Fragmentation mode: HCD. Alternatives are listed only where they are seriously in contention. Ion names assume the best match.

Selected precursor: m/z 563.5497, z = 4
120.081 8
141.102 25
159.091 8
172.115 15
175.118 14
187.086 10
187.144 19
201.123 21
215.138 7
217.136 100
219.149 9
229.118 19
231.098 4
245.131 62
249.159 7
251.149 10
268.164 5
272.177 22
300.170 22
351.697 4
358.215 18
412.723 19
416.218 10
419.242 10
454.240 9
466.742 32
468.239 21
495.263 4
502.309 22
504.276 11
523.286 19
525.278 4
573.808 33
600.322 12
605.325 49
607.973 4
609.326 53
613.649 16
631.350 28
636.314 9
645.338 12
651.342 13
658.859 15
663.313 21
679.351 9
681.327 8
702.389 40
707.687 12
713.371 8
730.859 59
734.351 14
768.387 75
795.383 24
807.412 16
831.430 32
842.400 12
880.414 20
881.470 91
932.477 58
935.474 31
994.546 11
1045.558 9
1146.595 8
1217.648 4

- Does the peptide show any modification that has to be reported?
  No, none to report.

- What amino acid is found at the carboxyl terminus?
  R (arginine).

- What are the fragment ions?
  y8: 932.477
y11^2+: 609.326
y6: 702.389
y10^2+: 573.808
y8^2+: 466.742
y7: 831.430
b7: 935.474
y5: 631.350
a2: 272.177
y4: 502.309
b2: 300.170
b7^2+: 468.239
y9^2+: 523.286
internal-TL-CO: 187.144
y16^3+: 613.649
b6: 807.412
y12^2+: 658.859
y1: 175.118
y17^3+: 651.342
y11-H2O^2+: 600.322
y7^2+: 416.218
internal-IH: 251.149
y9: 1045.558
b5: 679.351
y18^3+: 713.371
imm. W: 159.091
internal-TL: 215.138
y11: 1217.648
y6^2+: 351.697
internal-TE: 231.098

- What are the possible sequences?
  LWIHEQQVATLTEAEAQKR (prob. 99%)

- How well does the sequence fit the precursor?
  -2.7 ppm, based on a calculated m/z of 563.5512.

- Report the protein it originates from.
  Uncharacterized protein C8orf74 (C8orf74, Q6P047), residues 161 to 179.